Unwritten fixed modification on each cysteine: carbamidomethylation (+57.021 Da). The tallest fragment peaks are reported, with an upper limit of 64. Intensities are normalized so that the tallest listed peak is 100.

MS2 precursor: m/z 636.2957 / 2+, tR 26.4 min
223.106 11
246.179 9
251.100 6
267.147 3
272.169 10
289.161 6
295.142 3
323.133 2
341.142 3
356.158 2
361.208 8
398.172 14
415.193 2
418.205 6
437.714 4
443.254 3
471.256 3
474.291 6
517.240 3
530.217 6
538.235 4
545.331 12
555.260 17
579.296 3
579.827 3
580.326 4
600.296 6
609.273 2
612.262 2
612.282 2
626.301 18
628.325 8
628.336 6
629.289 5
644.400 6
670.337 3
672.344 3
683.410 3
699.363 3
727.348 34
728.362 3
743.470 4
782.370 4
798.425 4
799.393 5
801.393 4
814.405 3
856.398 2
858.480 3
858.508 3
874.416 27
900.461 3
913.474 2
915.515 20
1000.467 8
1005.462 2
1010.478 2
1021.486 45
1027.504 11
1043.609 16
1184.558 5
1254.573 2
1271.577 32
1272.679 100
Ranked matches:
  SYFFTAHENR (confidence 99%)
Backbone bonds with an ion: 8 of 9
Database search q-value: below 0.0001
Protein: Cell shape-determining protein MreC (mreC, B8H610)
Protein positions: 81-90
Precursor neutral mass: 1270.577 Da
Residues whose order the peaks leave open: N9-R10
Fragment assignments: a2 (223.106) | b2 (251.100) | y2 (289.161) | b3 (398.172) | y3 (418.205) | y7(2+) (437.714) | y4-17 (538.235) | y4 (555.260) | y5-17 (609.273) | y5 (626.301) | y6 (727.348) | y7-18 (856.398) | y7 (874.416) | y8 (1021.486) | y9 (1184.558) | parent (1271.577)
Another precursor seems to contribute: NDKGDVVALDVK, 2+, precursor 636.84. Ions: y2 (246.179) | y3 (361.208) | b4 (415.193) | y4 (474.291) | b5 (530.217) | y5 (545.331) | b6 (629.289) | y6 (644.400) | b7 (728.362) | y7 (743.470) | b8 (799.393) | y9 (915.515) | b10 (1027.504) | y10 (1043.609)

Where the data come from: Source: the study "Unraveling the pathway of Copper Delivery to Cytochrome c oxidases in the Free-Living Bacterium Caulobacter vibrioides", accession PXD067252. Material from Caulobacter vibrioides NA1000 was analysed. The sample: strain: NA1000; material: whole cells. Cleaved with trypsin. Instrument: timsTOF Pro.